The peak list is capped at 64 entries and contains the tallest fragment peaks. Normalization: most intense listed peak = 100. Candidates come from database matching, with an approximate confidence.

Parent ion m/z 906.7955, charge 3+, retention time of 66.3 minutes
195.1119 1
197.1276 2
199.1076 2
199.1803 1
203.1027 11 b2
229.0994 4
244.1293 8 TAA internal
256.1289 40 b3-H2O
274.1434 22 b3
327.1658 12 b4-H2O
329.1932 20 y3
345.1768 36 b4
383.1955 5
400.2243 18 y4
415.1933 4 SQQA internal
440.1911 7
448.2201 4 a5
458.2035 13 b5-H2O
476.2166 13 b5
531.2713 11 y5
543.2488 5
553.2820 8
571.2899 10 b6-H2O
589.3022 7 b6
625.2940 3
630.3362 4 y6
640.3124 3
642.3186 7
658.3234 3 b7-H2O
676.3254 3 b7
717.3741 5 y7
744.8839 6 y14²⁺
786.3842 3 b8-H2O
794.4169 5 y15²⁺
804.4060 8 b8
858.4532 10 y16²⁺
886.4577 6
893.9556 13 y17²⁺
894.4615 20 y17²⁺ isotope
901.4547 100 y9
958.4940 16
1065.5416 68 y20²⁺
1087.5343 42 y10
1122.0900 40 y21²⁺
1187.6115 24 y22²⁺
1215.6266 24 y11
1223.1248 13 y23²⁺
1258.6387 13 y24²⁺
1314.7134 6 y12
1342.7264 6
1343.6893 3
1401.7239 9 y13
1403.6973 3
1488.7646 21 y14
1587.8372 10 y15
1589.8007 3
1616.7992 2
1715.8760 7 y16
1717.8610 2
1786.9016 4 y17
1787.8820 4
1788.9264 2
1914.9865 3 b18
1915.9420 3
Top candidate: TTAAMLSQQAQVSSVKWPSSVMAPGR
Probability: 99%
Modifications: none; Molecular formula: C116H192N34O37S2; Theoretical neutral mass: 2717.3629 Da; Bond coverage: 22 of 25; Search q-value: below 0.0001; From protein: Mitotic deacetylase associated SANT domain protein (Mideas, E9Q2I4); Location: 83-108; Species: Mus musculus; Observed mass: 2717.365 Da; Order taken from the database: P24-R26

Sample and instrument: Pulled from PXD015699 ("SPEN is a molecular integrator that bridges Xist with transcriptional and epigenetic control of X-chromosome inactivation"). Species sampled: Mus musculus. The sample: material: nuclear extract; extract: GFP-trap immunoprecipitate. Digest: trypsin. Instrument: Q Exactive HF-X; fragmentation: HCD.